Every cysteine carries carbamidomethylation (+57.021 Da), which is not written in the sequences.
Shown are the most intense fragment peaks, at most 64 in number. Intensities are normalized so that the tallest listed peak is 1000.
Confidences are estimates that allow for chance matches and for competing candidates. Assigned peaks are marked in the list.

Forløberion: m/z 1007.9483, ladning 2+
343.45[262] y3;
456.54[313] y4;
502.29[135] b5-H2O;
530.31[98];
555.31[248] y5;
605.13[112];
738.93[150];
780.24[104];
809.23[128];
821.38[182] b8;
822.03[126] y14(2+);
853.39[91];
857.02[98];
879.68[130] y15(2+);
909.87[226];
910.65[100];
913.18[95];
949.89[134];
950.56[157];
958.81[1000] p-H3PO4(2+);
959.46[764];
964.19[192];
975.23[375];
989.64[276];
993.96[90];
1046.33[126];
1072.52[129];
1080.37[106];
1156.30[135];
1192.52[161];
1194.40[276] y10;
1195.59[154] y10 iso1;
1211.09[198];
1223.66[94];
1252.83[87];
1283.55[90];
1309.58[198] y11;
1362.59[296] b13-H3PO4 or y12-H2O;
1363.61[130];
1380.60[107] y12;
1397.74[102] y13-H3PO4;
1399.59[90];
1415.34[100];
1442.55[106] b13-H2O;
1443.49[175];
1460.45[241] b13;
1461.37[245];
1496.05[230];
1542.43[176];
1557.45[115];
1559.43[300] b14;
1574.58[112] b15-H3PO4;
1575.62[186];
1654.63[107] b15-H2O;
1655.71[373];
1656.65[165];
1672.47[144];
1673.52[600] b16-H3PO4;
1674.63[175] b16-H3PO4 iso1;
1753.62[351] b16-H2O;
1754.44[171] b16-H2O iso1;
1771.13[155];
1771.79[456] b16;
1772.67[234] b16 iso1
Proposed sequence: VSADFDADS(+79.97)DDEIVLVPK (very high, 99%)
Modified residues: phosphorylation on S9 | Chemical formula: C84H132N19O36P | Precursor mass error: +0.0 ppm | Share of listed intensity explained: 49% | Cleavages seen: 9 of 17 | Observed mass: 2013.882 Da | Order not shown by the fragments: V1-A3, F5-D6, S9-I13, P17-K18

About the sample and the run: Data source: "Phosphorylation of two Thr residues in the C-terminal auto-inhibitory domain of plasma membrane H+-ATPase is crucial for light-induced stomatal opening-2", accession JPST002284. The sample was taken from Arabidopsis thaliana. Sample details: material: guard cell protoplasts; extract: phosphopeptide enrichment (HAMMOC titania). Cleaved with trypsin. Measurements were performed with LTQ Orbitrap as the instrument. Fragment m/z values are accurate only to about 0.5.